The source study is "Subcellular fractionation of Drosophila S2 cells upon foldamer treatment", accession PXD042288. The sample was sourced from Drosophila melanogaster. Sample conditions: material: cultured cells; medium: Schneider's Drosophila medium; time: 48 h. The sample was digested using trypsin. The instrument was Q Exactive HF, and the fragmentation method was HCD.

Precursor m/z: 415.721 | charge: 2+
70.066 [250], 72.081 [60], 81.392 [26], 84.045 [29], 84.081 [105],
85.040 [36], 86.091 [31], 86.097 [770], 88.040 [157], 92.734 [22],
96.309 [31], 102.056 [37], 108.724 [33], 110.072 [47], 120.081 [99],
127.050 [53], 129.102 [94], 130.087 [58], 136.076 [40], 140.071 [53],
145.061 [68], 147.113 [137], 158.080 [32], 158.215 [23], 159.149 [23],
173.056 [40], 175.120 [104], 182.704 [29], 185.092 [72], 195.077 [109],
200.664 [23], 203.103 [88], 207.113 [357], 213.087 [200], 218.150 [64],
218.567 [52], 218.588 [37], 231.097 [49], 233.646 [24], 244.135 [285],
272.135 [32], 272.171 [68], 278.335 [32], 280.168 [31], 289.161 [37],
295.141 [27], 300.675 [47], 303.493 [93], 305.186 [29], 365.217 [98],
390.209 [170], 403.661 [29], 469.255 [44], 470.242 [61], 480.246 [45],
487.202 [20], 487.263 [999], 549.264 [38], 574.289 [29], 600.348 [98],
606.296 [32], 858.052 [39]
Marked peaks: {"imm. P": 70.066, "imm. E-H2O": 84.045, "imm. L/I": 86.097, "a1": 102.056, "y1": 175.120, "a2": 203.103, "b2-H2O": 213.087, "b2": 231.097, "y4(2+)": 244.135, "y2-NH3": 272.135, "y2": 289.161, "y5(2+)": 300.675, "y3": 390.209, "y4-H2O": 469.255, "y4-NH3": 470.242, "y4": 487.263, "y5": 600.348}
Leading candidate: ETLPTNR, 0.99
Modifications: none
Elemental formula: C34H59N11O13
Bonds covered: 5 of 6
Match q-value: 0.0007
Stretches of unproven order: E1-T2